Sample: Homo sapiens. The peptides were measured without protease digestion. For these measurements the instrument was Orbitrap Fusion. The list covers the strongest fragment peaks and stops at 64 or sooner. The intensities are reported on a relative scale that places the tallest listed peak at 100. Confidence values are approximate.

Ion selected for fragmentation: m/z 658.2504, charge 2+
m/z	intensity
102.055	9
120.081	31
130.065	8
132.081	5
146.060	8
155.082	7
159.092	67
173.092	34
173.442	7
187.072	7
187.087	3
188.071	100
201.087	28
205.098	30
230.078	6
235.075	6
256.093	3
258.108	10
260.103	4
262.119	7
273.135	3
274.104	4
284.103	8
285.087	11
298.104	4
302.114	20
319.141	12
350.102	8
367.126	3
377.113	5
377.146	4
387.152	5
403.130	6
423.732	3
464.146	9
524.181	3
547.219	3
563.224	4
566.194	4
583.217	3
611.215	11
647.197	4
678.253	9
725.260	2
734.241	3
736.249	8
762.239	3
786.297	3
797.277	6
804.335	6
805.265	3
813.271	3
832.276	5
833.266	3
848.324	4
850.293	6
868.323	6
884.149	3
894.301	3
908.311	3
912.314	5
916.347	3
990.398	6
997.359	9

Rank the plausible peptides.
AEGESM(+15.99)DNFNW (prob. 99%)

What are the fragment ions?
* 205.098 = y1 +W
* 319.141 = y2 +N
* 201.087 = b2 +AE
* 258.108 = b3 +G
* 387.152 = b4 +E
* 736.249 = b7 +SM(+15.99)D
* 850.293 = b8 +N
* 997.359 = b9 +F
* 187.087 = y1-H2O
* 302.114 = y2-NH3
* 563.224 = y4-NH3
* 678.253 = y5-NH3
* 912.314 = y7-NH3
* 786.297 = b8-CH4SO
* 832.276 = b8-H2O
* 833.266 = b8-NH3
* 173.092 = a2
* 187.072 = EG internal
* 230.078 = DN internal
* 235.075 = SM(+15.99) internal
* 256.093 = GES-H2O internal
* 262.119 = NF internal
* 274.104 = GES internal
* 350.102 = SM(+15.99)D internal
* 377.113 = M(+15.99)DN internal
* 377.146 = DNF internal
* 464.146 = SM(+15.99)DN internal
* 524.181 = M(+15.99)DNF internal
* 102.055 = E immonium
* 120.081 = F immonium
* 159.092 = W immonium

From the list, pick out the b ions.
b2, b3, b4, b7, b8 and b9.

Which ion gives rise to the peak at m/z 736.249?
The ion b7 gives the peak at m/z 736.249; it corresponds to the first 7 residues (AEGESMD), charge 1+.

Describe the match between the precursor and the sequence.
A theoretical m/z of 658.2484 puts the error at +3.0 ppm.

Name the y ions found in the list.
y1 and y2.